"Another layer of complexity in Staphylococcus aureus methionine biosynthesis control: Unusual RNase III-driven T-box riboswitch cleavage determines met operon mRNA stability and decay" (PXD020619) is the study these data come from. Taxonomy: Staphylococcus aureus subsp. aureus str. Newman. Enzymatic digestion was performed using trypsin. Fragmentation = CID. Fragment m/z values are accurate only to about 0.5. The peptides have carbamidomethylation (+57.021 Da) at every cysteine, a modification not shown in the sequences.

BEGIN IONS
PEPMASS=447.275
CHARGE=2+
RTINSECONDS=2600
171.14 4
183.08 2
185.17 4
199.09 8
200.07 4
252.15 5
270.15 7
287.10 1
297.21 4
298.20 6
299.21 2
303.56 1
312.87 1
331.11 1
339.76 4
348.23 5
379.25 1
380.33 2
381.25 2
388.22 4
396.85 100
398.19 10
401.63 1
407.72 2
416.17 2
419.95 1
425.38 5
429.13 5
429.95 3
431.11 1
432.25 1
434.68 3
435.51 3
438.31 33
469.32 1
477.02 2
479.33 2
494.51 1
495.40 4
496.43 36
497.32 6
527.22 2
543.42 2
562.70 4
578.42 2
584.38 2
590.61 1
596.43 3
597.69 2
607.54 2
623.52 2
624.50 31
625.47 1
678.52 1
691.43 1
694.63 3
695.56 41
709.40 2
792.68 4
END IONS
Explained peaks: 185.17 y1; 298.20 y2; 496.43 y4; 624.50 y5; 695.56 y6; 792.68 y7; 396.85 y7 2+; 199.09 b2; 270.15 b3; 398.19 b4; 596.43 b6; 709.40 b7; 252.15 b3-H2O; 171.14 a2; 438.31 parent-H2O 2+; 625.47 y5 13C
First choice: TPAQVVLR[Label:13C(6)15N(4)] (almost certain)
Modifications: a heavy SILAC label on R8
Intensity explained: 74%
Backbone bonds with an ion: 6 of 7
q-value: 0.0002
Neutral mass: 892.535 Da